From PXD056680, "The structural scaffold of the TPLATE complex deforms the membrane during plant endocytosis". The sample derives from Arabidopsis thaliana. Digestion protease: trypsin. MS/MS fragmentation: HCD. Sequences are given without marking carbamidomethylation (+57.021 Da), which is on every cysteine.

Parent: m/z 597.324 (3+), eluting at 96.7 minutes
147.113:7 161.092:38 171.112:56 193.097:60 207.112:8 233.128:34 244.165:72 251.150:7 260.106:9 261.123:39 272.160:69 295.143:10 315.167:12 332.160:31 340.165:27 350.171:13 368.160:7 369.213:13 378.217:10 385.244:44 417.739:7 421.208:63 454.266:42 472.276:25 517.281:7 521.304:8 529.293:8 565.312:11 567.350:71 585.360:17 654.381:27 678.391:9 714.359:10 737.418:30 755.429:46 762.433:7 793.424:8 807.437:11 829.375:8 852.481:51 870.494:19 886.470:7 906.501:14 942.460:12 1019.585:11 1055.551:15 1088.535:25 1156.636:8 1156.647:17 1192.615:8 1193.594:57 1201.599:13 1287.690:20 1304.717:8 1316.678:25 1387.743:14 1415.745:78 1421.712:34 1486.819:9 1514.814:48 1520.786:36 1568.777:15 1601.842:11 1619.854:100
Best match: AVVTNLHLLDLHMQVS
Conf.: 99%
Other candidates: -
PTMs: none
Chemical formula: C79H132N22O23S
Cleavages seen: 8 of 15
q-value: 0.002
Precursor neutral mass: 1788.950 Da
Specificity: one end was not made by the enzyme
Order taken from the database: A1-V2, T4-L6, L11-Q14, V15-S16
Ions assigned: b2 (171.112) | y3-H2O (315.167) | y6 (714.359) | b14 2+ (793.424) | y7 (829.375) | y8 (942.460) | y9 (1055.551) | y10 (1192.615) | y11-H2O (1287.690) | y13 (1520.786) | y14-H2O (1601.842) | y14 (1619.854)